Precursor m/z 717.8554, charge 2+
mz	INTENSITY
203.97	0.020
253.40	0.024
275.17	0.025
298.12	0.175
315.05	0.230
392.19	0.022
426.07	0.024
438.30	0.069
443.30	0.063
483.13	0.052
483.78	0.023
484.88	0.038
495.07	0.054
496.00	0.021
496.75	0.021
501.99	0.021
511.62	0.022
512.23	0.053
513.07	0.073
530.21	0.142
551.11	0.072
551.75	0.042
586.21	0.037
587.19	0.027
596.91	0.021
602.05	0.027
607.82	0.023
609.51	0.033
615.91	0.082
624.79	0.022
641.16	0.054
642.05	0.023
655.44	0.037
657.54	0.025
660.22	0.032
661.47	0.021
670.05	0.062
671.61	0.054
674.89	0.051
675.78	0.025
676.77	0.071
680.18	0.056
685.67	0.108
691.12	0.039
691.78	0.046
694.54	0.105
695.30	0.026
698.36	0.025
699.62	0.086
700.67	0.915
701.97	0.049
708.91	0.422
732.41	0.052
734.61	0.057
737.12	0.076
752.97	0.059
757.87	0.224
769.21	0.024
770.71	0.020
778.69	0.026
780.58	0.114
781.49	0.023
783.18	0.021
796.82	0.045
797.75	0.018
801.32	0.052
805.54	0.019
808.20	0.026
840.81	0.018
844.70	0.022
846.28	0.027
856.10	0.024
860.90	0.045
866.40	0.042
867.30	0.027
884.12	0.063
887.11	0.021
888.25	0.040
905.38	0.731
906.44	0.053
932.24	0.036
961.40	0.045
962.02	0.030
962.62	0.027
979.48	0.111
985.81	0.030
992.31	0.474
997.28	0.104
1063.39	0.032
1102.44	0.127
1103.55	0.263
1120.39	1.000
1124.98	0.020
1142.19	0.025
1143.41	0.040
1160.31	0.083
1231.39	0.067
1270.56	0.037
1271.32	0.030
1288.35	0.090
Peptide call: WQQSPAGELYQK [firm, 99%]
Formula: C65H95N17O20
Theoretical neutral mass: 1433.6939 Da
Error: +1.6 ppm
Intensity explained: 50%
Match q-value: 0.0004
Organism: Trichococcus patagoniensis
Precursor neutral mass: 1433.696 Da
Fragment assignments: 275.17 is y2, 298.12 is b2-17, 315.05 is b2, 426.07 is b3-17, 501.99 is a4, 513.07 is b4-17, 530.21 is b4, 551.11 is y4, 615.91 is y11-18(2+), 708.91 is prec-18(2+), 808.20 is y7, 884.12 is b8, 888.25 is y8-17, 905.38 is y8, 906.44 is y8 13C, 979.48 is b9-18, 992.31 is y9, 997.28 is b9, 1102.44 is y10-18, 1120.39 is y10, 1143.41 is b10-17, 1160.31 is b10, 1231.39 is y11-17, 1288.35 is b11

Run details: Source species: Trichococcus patagoniensis. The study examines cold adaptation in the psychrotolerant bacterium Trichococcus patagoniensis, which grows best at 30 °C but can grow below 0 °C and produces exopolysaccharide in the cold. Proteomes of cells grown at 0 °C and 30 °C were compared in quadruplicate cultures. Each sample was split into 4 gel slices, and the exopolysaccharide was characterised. The sample: strain: DSM 18806T; material: cells; treatment: growth at 30 °C; extract: French press lysate, in-gel tryptic digest; fraction: gel slice b. Protein cleavage by trypsin. Acquired on LTQ Orbitrap with CID. MS2 resolution: low (0.5 m/z tolerance).